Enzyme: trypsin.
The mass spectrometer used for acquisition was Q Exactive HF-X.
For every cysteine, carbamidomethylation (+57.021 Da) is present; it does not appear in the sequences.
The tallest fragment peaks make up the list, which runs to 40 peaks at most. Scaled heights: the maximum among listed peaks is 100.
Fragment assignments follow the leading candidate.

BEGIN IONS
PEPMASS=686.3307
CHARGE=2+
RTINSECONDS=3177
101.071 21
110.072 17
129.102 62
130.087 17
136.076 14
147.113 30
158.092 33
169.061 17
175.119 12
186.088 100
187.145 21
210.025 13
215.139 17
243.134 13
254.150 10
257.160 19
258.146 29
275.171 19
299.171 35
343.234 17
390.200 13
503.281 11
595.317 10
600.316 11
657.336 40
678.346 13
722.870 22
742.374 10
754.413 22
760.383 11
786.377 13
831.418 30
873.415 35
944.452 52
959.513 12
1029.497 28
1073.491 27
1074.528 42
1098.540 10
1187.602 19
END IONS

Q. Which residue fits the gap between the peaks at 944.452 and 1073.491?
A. The residue matching the gap of 129.039 is glutamate (E), residue mass 129.043.

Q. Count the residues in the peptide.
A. A total of 13 residues.

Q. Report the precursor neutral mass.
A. M = (m/z − 1.00728) × 2 = 1370.647 Da.

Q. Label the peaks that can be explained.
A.
m/z 147.11: y1
m/z 343.23: y3
m/z 600.32: y5
m/z 657.34: y6
m/z 786.38: y7
m/z 873.42: y8
m/z 944.45: y9
m/z 1073.49: y10
m/z 186.09: b2
m/z 299.17: b3
m/z 129.10: y1-H2O
m/z 130.09: y1-NH3
m/z 169.06: b2-NH3
m/z 158.09: a2
m/z 215.14: int. LE-CO
m/z 243.13: int. LE

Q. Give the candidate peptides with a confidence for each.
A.
1) ANLEASEGPCPVK	0.99

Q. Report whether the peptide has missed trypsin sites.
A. Zero missed sites.

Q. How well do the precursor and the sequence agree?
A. The error is -2.3 ppm relative to the theoretical m/z of 686.3323.

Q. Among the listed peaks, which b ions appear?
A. b2 and b3.